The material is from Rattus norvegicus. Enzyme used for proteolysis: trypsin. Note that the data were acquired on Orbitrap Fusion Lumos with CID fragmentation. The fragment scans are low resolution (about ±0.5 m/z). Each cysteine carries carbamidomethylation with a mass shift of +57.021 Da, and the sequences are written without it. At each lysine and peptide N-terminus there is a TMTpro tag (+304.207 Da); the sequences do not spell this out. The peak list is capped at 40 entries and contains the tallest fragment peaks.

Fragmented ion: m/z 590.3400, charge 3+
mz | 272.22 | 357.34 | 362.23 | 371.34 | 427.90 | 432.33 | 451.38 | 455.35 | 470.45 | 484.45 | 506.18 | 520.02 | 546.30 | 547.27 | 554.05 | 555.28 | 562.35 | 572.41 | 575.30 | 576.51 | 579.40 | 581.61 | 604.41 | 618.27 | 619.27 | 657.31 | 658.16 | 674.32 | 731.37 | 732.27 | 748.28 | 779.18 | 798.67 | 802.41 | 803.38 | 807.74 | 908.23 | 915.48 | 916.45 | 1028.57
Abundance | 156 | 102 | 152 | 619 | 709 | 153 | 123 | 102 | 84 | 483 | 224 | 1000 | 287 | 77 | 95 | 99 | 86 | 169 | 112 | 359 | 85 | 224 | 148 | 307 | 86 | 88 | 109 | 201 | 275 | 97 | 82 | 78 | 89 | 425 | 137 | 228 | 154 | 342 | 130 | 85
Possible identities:
1. VVTHLLALYNQGH, probability 99%
Calculated mass: 1767.9956 Da
Mass error: +1.4 ppm
Source protein: Synaptic vesicle membrane protein VAT-1 homolog (Vat1, Q3MIE4)
Protein positions: 352-364
Species: Rattus norvegicus
Observed mass: 1767.998 Da
Order taken from the database: V1-T3, N10-Q11
Identified fragments:
- 371.34: b4(2+)
- 427.90: b5(2+)
- 455.35: y4
- 484.45: b6(2+)
- 520.02: b7(2+)
- 576.51: b8(2+) or a3
- 604.41: b3
- 618.27: y5
- 619.27: y5+i
- 658.16: b9(2+)
- 674.32: y12-H2O(2+)
- 731.37: y6
- 732.27: y6+i
- 779.18: b11(2+)
- 798.67: b12-H2O(2+)
- 802.41: y7
- 803.38: y7+i
- 807.74: b12(2+)
- 915.48: y8
- 916.45: y8+i
- 1028.57: y9